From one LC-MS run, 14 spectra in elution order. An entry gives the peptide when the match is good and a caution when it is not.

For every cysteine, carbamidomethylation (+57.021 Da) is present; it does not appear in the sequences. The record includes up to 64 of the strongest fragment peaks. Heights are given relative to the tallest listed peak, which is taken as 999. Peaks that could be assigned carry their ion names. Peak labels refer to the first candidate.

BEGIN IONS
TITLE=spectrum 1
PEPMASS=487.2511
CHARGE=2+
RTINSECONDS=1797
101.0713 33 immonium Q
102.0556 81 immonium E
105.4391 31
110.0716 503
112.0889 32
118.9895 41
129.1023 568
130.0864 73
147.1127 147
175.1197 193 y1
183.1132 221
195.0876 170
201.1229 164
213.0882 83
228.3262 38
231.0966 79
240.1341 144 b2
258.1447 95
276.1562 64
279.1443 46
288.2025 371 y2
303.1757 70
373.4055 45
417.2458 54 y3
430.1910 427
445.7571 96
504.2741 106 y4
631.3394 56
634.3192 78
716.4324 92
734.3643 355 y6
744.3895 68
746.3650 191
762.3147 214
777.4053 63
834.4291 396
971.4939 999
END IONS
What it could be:
1) [Gln->pyro-Glu]-QKTESELR | probable
Mods: cyclisation to pyroglutamate on the N-terminus; Error: +0.0 ppm; Matched intensity: 21%; Backbone bonds with an ion: 5 of 7

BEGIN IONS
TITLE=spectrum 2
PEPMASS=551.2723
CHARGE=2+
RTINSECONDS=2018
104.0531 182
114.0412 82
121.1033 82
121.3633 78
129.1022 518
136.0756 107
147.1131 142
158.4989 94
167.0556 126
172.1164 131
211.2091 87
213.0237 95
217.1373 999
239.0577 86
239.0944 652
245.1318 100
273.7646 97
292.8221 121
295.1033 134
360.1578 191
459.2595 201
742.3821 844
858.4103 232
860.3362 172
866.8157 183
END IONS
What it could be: unidentified

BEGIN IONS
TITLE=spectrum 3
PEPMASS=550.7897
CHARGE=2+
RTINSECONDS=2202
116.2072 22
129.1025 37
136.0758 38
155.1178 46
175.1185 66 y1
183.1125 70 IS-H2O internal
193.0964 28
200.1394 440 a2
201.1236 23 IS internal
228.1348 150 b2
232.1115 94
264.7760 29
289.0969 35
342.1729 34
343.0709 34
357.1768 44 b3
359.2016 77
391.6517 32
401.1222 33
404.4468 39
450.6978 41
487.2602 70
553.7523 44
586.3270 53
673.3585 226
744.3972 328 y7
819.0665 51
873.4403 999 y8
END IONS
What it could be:
1) VQEPNAISSR | unlikely

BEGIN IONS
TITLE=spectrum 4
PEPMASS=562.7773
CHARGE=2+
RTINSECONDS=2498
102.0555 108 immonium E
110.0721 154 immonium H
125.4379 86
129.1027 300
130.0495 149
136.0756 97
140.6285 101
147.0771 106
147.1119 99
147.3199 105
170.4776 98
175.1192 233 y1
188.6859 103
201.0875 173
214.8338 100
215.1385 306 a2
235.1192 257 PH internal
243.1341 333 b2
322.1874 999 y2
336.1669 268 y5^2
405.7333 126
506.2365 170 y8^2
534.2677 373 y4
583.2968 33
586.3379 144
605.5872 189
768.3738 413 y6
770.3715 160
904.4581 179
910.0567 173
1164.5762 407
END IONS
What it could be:
1) IENPHPDFR | confident
Mods: none; Error: -0.9 ppm; Matched intensity: 55%; Backbone bonds with an ion: 7 of 8

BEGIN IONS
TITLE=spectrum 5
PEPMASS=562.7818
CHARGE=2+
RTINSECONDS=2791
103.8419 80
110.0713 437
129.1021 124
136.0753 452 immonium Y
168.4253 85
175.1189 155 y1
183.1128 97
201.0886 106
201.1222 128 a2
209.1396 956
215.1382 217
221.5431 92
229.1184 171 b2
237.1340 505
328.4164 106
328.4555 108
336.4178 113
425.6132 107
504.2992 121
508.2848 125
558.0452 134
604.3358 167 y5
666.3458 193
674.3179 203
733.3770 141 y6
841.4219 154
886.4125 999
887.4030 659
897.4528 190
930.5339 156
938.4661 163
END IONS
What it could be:
1) LDYETQSLR | likely

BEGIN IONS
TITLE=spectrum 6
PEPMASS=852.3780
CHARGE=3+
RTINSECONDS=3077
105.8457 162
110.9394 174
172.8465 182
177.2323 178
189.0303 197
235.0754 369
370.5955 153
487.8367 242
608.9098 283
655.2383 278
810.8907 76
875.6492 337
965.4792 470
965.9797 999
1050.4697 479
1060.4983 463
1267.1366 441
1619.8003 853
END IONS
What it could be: unknown

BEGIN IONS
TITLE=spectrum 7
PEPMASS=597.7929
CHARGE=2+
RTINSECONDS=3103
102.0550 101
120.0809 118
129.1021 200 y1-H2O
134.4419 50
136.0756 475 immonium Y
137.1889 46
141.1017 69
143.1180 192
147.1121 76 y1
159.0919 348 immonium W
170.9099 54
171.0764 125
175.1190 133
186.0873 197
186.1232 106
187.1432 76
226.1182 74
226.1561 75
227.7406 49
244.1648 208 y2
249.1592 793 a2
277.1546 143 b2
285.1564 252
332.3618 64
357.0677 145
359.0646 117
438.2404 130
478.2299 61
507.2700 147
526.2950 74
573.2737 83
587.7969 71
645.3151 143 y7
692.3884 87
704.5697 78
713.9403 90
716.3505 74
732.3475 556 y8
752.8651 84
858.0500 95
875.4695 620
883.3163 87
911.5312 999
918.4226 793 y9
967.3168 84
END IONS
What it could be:
1) IYWSDAGSAPK | probable
Mods: none; Error: -0.4 ppm; Matched intensity: 43%; Backbone bonds with an ion: 5 of 10

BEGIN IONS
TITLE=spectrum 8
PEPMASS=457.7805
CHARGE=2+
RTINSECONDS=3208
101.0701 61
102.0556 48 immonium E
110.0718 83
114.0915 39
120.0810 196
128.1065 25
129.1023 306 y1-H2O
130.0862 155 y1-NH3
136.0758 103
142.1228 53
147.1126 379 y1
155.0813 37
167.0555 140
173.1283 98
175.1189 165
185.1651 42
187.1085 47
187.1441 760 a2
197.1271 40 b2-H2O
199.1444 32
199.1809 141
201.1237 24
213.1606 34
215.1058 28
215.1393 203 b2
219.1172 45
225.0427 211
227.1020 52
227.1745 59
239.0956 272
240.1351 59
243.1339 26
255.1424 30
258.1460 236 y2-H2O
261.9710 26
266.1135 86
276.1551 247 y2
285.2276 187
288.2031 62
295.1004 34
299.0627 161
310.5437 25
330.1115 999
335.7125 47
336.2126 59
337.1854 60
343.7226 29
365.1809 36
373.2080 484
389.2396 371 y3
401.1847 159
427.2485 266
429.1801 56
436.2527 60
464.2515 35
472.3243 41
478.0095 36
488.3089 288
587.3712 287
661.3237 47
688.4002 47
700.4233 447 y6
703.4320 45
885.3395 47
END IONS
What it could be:
1) LTLPTLEK | possible

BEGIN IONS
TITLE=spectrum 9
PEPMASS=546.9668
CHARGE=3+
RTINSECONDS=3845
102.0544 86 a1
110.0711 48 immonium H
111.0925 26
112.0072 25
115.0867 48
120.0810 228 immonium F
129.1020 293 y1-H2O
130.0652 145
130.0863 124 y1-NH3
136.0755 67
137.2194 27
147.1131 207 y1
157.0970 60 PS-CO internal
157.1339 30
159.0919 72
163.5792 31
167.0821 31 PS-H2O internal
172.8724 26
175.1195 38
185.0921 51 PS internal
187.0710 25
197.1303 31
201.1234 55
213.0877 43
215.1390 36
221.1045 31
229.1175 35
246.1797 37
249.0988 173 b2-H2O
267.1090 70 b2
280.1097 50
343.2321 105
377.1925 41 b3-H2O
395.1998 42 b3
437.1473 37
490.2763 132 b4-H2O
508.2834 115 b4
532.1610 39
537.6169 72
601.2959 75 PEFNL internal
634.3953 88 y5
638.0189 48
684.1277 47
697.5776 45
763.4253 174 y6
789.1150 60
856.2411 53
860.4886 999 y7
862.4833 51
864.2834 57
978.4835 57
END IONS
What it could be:
1) EHKIPSSPEFNLLK | confident
Mods: none; Error: +0.5 ppm; Matched intensity: 66%; Backbone bonds with an ion: 7 of 13

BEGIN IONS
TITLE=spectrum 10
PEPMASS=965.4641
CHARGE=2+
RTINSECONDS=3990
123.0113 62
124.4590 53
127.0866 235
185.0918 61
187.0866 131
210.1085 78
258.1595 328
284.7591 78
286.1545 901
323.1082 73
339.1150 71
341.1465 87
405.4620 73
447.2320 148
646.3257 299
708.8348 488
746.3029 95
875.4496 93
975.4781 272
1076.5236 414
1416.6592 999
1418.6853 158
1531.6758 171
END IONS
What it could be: unidentified

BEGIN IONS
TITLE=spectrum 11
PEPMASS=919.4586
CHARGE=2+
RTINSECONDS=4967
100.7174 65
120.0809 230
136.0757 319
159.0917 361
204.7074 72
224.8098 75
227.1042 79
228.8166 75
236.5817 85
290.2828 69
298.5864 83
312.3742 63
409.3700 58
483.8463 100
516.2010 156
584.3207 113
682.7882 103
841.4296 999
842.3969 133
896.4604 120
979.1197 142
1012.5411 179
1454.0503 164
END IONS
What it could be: unassigned

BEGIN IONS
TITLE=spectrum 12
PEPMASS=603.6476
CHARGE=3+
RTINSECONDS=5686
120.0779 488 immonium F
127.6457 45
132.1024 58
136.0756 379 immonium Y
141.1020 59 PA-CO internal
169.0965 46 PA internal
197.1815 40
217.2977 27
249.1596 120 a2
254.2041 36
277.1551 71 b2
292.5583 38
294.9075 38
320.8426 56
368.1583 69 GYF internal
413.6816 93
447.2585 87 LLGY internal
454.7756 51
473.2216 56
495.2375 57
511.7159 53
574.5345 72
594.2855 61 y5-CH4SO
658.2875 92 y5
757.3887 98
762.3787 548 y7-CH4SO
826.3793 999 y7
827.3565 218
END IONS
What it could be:
1) YLLLGYFLPASYNM[Oxidation]K | possible

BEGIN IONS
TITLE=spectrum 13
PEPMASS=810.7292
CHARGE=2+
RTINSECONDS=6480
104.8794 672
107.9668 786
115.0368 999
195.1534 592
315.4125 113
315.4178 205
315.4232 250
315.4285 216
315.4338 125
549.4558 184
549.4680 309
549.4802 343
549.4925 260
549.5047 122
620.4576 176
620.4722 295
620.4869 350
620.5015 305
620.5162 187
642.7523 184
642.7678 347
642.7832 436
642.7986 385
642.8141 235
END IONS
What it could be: not identified

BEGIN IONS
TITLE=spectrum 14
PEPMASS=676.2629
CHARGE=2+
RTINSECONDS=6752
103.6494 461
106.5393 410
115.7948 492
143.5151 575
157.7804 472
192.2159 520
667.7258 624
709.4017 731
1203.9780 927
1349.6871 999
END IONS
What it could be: no reliable match

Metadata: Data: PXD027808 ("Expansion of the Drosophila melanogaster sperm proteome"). Biological source: Drosophila melanogaster. Sample details: strain: w1118; material: sperm from seminal vesicles; time: 7 days old; medium: cornmeal medium. Digestion enzyme: trypsin. Source instrument: Q Exactive.